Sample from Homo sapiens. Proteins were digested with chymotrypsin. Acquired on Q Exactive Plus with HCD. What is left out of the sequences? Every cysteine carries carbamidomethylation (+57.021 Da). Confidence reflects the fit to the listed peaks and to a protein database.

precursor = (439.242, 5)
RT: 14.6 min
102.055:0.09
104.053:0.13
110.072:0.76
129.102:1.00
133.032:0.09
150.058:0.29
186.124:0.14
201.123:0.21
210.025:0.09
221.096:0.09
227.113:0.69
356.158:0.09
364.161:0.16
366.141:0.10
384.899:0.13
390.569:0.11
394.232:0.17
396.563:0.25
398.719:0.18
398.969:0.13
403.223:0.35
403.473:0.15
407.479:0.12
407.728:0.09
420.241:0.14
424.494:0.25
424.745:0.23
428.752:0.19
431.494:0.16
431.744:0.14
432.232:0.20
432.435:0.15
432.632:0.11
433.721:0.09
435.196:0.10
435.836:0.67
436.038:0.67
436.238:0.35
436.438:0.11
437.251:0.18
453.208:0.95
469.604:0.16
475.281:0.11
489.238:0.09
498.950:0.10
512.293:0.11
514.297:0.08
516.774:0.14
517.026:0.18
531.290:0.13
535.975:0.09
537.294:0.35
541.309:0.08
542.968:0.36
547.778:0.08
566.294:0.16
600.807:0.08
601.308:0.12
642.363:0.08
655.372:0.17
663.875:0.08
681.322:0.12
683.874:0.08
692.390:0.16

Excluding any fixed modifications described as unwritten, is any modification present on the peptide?
None.

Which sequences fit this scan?
- KQRTQKKAEVEGKDLPEHA, 0.99

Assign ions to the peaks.
E immonium 102.055, H immonium 110.072, y2 227.113, y3 356.158, internal PEH 364.161, y8++ 433.721, y4-H2O 435.196, precursor-NH3^5 435.836, precursor-NH3^5 M+1 436.038, precursor-NH3^5 M+2 436.238, precursor-NH3^5 M+3 436.438, y4 453.208, y9-H2O++ 489.238, b9-NH3++ 541.309, b14+++ 542.968, y10++ 547.778, y5 566.294, b5 642.363, b11-NH3++ 655.372, b11++ 663.875, y6 681.322, b12-NH3++ 683.874, b12++ 692.390